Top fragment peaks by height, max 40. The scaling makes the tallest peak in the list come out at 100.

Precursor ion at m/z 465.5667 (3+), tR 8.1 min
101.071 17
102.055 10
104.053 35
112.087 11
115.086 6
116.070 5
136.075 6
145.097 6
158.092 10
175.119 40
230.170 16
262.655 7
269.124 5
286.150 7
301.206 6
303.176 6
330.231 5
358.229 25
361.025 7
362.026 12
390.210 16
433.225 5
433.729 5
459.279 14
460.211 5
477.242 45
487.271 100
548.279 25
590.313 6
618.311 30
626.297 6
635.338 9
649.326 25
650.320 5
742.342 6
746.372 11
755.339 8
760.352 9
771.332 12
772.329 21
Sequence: [+229.1629]-QEMQTASSQR - near certain, 99%
Modifications: a TMT 6/10/11-plex tag on the N-terminus
Chemical formula: C52[13C]4H96N17[15N]O21S
Matched intensity: 77%
Bonds covered: 9 of 9
Species: Gallus gallus
Residues whose order the peaks leave open: none
Peak identities: [(101.07, "Imm-Q"), (102.06, "Imm-E"), (104.05, "Imm-M"), (112.09, "Imm-R-NH3"), (158.09, "y1-NH3+"), (175.12, "y1+"), (230.17, "cleaved tag"), (286.15, "y2-NH3+"), (303.18, "y2+"), (330.23, "a1+"), (358.23, "b1+"), (390.21, "y3+"), (459.28, "a2+"), (460.21, "y4-NH3+"), (477.24, "y4+"), (487.27, "b2+"), (548.28, "y5+"), (590.31, "a3+"), (618.31, "b3+"), (649.33, "y6+"), (746.37, "b4+"), (760.35, "y7-NH3+")]

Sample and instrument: The sample was taken from Gallus gallus. Conditions of this sample: strain: specific-pathogen-free chicken; material: bursa of Fabricius; fraction: 5. For digestion, trypsin was used. Note that the data were acquired on Q Exactive Plus with HCD fragmentation.